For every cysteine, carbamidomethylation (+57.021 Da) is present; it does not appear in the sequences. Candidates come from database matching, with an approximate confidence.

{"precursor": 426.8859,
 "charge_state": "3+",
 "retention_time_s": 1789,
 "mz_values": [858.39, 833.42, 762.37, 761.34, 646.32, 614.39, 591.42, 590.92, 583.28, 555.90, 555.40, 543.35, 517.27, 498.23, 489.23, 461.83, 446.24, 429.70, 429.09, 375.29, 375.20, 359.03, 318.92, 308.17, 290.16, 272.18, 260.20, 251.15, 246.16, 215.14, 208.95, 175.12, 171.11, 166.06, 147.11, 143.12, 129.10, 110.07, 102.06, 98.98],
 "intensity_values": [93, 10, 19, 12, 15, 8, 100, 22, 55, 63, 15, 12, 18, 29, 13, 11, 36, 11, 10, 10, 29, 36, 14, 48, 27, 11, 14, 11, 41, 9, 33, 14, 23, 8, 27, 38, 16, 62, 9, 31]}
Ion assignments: 102.06 [immonium E]; 110.07 [immonium H]; 143.12 [a2]; 171.11 [b2]; 175.12 [y1]; 246.16 [y2]; 251.15 [IH internal]; 308.17 [GIH internal]; 375.20 [y3]; 429.70 [y8++]; 446.24 [y4]; 489.23 [y9-H2O++]; 498.23 [y9++]; 517.27 [y5]; 583.28 [y11++]; 646.32 [y6]; 761.34 [y7]; 762.37 [b7]; 833.42 [b8]; 858.39 [y8]
Top hit: LGIHPDEAAEAR [99%]
Elemental formula: C54H87N17O19; Error: -0.4 ppm; Share of listed intensity explained: 55%; Bonds covered: 11 of 11; Species: Synechocystis sp.; Order not fixed by the main ion series: none

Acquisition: The sample is from Synechocystis sp. PCC 6803 substr. GT-S. The study aims to model the structure of the cyanobacterial phycobilisome core and its coupling to the photosystems. Isolated phycobilisome core preparations were cross-linked with an isotope-coded cross-linker, and the cross-links were identified by mass spectrometry. The cross-link restraints were combined with homology modeling. Recorded for this sample: treatment: BS3 chemical cross-linking. Digestion protease: trypsin. Instrument for these spectra: Q Exactive HF.